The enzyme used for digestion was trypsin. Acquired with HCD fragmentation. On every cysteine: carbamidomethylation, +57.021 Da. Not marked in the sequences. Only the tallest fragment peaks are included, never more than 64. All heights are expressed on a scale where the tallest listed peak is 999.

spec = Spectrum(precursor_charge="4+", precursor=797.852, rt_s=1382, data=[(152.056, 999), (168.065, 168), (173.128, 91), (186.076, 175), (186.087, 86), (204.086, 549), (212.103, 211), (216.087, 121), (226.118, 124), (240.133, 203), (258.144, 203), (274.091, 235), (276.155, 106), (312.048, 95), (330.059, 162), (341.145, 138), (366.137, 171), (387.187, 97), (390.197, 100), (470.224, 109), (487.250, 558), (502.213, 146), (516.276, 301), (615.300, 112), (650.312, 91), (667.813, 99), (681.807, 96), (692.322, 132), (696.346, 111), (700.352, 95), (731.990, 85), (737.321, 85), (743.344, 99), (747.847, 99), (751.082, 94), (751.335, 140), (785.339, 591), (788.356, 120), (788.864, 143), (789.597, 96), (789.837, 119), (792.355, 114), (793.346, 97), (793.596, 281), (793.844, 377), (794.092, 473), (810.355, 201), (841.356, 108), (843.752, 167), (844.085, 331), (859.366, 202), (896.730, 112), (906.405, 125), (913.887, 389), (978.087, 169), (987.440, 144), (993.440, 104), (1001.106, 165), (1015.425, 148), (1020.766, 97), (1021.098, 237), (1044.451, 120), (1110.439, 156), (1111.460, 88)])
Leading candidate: KEEDLEDKNNFGAEPPHQNGECYPNEK
Confidence: 99%
Modifications: only the fixed ones; Theoretical neutral mass: 3187.3789 Da; Share of listed intensity explained: 43%; Bonds covered: 14 of 26; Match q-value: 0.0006; Observed mass: 3187.379 Da; Order taken from the database: E6-D7, K8-N9, N10-F11, G12-E14, P15-Q18, N19-C22, E26-K27
Ion assignments: 240.133 [b2-H2O], 258.144 [b2], 276.155 [y2], 341.145 [int. PNE], 387.187 [b3], 390.197 [y3], 470.224 [y4-NH3], 487.250 [y4], 502.213 [b4], 615.300 [b5], 650.312 [y5], 681.807 [b11²⁺], 737.321 [b13-NH3²⁺], 785.339 [y13²⁺], 793.346 [precursor-H2O⁴⁺], 793.596 [precursor-NH3⁴⁺], 793.844 [precursor-NH3⁴⁺ isotope], 794.092 [precursor-NH3⁴⁺ 2nd isotope], 841.356 [b7-H2O], 859.366 [b7], 913.887 [y16²⁺], 1020.766 [y26³⁺], 1021.098 [y26³⁺ isotope], 1044.451 [y18²⁺], 1110.439 [y9]